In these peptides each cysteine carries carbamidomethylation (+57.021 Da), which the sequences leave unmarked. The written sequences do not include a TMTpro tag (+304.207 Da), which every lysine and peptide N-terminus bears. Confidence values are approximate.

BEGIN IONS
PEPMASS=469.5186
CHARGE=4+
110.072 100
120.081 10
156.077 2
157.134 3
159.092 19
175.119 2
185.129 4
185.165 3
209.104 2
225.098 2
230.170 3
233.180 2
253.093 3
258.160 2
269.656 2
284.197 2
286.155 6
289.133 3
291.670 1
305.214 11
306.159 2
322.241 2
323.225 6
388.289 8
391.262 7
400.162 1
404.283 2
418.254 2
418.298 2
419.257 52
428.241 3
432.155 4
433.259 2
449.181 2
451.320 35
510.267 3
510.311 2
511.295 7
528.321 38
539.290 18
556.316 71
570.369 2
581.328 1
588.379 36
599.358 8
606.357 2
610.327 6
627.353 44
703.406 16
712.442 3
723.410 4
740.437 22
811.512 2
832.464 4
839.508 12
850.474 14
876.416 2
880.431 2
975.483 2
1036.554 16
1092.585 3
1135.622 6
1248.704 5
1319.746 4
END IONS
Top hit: NHALVWFDHK, near certain, 99%
Molecular formula: C76[13C]14H133N19[15N]4O20; Bond coverage: 9 of 9; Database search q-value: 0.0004; Protein's organism: Python bivittatus; Neutral mass: 1874.045 Da
Annotated peaks: immonium H (110.072); immonium F (120.081); int(AL-CO) (157.134); immonium W (159.092); int(AL) (185.129); int(HA) (209.104); int(DH-CO) (225.098); int(DH) (253.093); int(VW-CO) (258.160); b2-H2O++ (269.656); int(ALV) (284.197); int(VW) (286.155); whole tag (305.214); a1 (391.262); int(FDH) (400.162); b1 (419.257); int(WFD) (449.181); y1 (451.320); y5-NH3++ (510.267); a2 (528.321); b2-NH3 (539.290); b2 (556.316); y2-H2O (570.369); y2 (588.379); a3 (599.358); b3-NH3 (610.327); b3 (627.353); y3 (703.406); a4 (712.442); b4-NH3 (723.410); b4 (740.437); a5 (811.512); y4-H2O (832.464); b5 (839.508); y4 (850.474); y5 (1036.554); y6 (1135.622); y7 (1248.704); y8 (1319.746)

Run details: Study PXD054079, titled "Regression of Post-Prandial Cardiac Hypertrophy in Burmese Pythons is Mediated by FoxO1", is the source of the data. The sample was taken from Python bivittatus. Conditions of this sample: material: heart ventricle tissue; mixed: pooled feeding timepoints (TMT multiplex). enzyme=trypsin. Instrument | Q Exactive HF-X. Peaks come from MaxQuant's processed lists, in which most multiply charged fragments are given as 1+.